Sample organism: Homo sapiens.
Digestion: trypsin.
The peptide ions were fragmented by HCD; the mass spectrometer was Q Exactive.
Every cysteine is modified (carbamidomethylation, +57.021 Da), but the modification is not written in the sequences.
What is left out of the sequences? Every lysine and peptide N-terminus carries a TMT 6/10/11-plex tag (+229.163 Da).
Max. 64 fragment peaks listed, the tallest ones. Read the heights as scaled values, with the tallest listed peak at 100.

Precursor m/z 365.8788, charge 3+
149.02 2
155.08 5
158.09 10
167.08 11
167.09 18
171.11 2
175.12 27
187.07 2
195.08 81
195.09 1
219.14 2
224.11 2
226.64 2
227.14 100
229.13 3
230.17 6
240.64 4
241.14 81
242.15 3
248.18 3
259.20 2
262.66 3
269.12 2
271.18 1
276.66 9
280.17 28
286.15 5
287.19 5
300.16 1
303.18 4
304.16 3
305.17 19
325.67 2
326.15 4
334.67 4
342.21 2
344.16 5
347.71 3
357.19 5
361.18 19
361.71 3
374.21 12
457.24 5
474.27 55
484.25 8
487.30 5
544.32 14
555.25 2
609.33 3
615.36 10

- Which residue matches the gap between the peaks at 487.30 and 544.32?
  The residue matching the gap of 57.02 is glycine (G), residue mass 57.02.

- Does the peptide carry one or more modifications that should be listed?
  No, none to report.

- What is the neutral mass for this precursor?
  Evaluating 3 × (m/z − 1.00728) gives 1094.615 Da.

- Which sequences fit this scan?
  GHQGLQAR
ID confidence: secure
Other candidates: none close

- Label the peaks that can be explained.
  158.09 (y1-NH3) | 175.12 (y1) | 229.13 (y2-NH3) | 230.17 (whole tag) | 259.20 (a1) | 276.66 (b3(2+)) | 287.19 (b1) | 305.17 (b4(2+)) | 357.19 (y3-NH3) | 361.71 (b5(2+)) | 374.21 (y3) | 487.30 (y4) | 544.32 (y5) | 609.33 (b4)

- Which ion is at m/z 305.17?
  Peak at m/z 305.17, assigned b4(2+): the first 4 residues (GHQG), charge 2+.

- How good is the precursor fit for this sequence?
  The deviation from the calculated m/z of 365.8789 is -0.2 ppm.

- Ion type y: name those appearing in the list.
  y1, y3, y4 and y5.